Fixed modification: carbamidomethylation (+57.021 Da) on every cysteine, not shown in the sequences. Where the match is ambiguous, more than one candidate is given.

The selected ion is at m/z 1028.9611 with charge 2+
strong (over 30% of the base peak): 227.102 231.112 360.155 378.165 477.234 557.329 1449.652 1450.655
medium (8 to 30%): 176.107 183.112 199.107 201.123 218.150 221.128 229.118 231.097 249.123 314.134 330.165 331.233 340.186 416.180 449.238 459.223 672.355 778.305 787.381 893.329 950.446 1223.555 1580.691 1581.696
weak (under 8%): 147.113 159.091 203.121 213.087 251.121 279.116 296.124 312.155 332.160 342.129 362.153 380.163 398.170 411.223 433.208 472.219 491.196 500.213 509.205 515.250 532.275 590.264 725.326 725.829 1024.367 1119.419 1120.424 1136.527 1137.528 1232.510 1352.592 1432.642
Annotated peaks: y5 557.329 | y12 isotope 1450.655 | b3-H2O 360.155 | b3 378.165 | b2-H2O 231.112 | y12 1449.652 | internal PE 227.102 | b4 477.234 | b2 249.123 | internal TEV 330.165 | a4 449.238 | internal PES 314.134 | internal TE 231.097 | y6 672.355 | y8 950.446 | a2 221.128 | y10 1223.555 | y2 218.150 | y3 331.233 | y2-NH3 201.123 | internal EV 229.118 | internal PEI 340.186 | internal PE-CO 199.107 | y7 787.381 | b4-H2O 459.223 | y13 1580.691 | internal PESWYD 778.305 | y9 isotope 1137.528 | internal PEIA 411.223 | y9 1136.527 | y1 147.113 | internal DP 213.087 | internal DPE 342.129 | immonium W 159.091 | internal PES-H2O 296.124 | internal TEV-H2O 312.155 | b5-H2O 590.264 | y11 1352.592 | internal PESW 500.213 | y12 2+ 725.326
Sequence: FTEVMPESWYDDPEIAK
Confidence: 0.99
Formula: C94H133N19O31S | Precursor error: -2.9 ppm | Explained intensity: 83% | Bonds covered: 14 of 16 | Protein's organism: Methanothermobacter thermautotrophicus | Neutral mass: 2055.908 Da

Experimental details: Recorded for this sample: organism: SEM1b microbial consortium (Ruminiclostridium thermocellum, Coprothermobacter proteolyticus, Methanothermobacter thermautotrophicus and others); material: cells from culture; medium: spruce cellulose medium; time: 13 h. The enzyme used for digestion was trypsin. Setup: Q Exactive, HCD.